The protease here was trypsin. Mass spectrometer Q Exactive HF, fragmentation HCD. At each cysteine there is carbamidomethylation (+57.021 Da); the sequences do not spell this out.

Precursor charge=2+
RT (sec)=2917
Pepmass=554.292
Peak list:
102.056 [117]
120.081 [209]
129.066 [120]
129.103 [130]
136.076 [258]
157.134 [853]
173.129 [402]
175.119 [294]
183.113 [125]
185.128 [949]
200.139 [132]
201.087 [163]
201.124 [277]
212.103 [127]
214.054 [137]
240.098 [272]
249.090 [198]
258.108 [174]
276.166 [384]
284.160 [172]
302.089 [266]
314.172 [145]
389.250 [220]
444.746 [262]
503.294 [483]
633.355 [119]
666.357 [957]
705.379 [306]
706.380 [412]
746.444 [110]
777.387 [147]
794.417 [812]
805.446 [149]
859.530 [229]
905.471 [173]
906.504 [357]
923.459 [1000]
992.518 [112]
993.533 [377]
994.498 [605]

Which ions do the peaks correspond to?
102.056 (imm. E) | 136.076 (imm. Y) | 157.134 (a2+) | 175.119 (y1+) | 185.128 (b2+) | 201.087 (internal AE) | 240.098 (internal EQ-H2O) | 258.108 (internal EQ) | 276.166 (y2+) | 314.172 (b3+) | 389.250 (y3+) | 503.294 (y4+) | 666.357 (y5+) | 777.387 (y6-NH3+) | 794.417 (y6+) | 923.459 (y7+) | 994.498 (y8+)

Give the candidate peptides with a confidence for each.
  LAEQYNLTR, 99%

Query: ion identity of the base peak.
Ion y7+ is the peak at m/z 923.459: the last 7 residues (EQYNLTR), charge 1+.

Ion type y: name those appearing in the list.
y1, y2, y3, y4, y5, y6, y7 and y8.

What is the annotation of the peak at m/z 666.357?
m/z 666.357, ion y5+, the last 5 residues (YNLTR), charge 1+.

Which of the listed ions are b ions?
b2 and b3.